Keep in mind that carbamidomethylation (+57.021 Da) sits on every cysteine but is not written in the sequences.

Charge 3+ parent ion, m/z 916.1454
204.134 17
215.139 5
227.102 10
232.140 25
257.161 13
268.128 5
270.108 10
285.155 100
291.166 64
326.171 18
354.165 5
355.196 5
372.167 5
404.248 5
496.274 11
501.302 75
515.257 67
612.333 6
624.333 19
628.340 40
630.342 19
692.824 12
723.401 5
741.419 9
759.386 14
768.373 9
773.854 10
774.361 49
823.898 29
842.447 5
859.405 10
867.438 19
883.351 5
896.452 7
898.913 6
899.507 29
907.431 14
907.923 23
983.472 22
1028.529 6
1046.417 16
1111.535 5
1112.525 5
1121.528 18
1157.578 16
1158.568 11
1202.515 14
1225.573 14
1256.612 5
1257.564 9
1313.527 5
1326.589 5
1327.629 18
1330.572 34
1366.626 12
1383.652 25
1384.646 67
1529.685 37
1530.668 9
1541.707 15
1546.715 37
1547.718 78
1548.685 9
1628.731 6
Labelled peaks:
- y2, 232.140
- y5, 515.257
- y6, 628.340
- y7, 741.419
- y9, 899.507
- y10, 1028.529
- y11, 1157.578
- b7, 768.373
- b8, 867.438
- y7-H2O, 723.401
- b3-H2O, 354.165
- a2, 215.139
Sequences that fit:
* EIEAPEVVPGDILQVEEGTIIPADGR [strong]
Elemental formula: C120H196N30O43
Error: +2.6 ppm
Explained intensity: 18%
Bonds covered: 9 of 25
Protein match: Plasma membrane ATPase (SMACR_02399, A0A8S8ZI81)
Observed mass: 2745.414 Da
Residues whose order the peaks leave open: E1-V7, P9-V15, G18-T19, P22-D24, G25-R26

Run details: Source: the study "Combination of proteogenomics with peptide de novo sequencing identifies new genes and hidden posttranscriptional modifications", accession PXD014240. Sample organism: Sordaria macrospora. Experimental condition: strain: R19027 (wild type); genotype: wild type; genome: PRJNA391581; material: mycelium; time: 7 days; medium: BMM liquid medium; method: trypsin digestion, pH 8. For digestion, trypsin was used.